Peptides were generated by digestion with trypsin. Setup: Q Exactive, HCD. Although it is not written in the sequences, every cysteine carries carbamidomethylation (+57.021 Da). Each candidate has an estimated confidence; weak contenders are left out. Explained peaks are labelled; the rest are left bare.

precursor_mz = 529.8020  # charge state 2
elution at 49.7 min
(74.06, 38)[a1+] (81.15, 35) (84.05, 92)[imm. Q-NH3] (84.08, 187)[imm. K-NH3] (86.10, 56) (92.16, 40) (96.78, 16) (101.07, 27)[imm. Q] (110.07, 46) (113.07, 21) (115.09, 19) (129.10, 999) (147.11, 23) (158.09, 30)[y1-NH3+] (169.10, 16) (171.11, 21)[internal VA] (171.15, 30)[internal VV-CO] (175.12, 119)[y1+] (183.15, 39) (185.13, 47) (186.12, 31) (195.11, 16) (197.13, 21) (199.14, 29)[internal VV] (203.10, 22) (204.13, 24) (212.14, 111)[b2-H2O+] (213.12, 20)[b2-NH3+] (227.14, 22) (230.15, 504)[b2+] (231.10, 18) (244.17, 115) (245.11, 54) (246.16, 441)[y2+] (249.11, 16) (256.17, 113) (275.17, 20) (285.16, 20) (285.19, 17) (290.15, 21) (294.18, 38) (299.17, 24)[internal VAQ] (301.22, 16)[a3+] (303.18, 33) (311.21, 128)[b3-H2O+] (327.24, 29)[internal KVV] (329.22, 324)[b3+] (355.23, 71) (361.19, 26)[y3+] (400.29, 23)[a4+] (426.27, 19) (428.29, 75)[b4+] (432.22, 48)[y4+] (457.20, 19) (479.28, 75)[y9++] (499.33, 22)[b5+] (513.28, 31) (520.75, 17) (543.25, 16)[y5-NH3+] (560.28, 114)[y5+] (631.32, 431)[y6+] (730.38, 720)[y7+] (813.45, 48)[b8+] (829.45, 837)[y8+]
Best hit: TKVVAQADAR [99%]
Molecular formula: C44H79N15O15
Backbone bonds with an ion: 9 of 9
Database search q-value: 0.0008
Measured neutral mass: 1057.589 Da
Specificity: one end was not made by the enzyme
Order taken from the database: none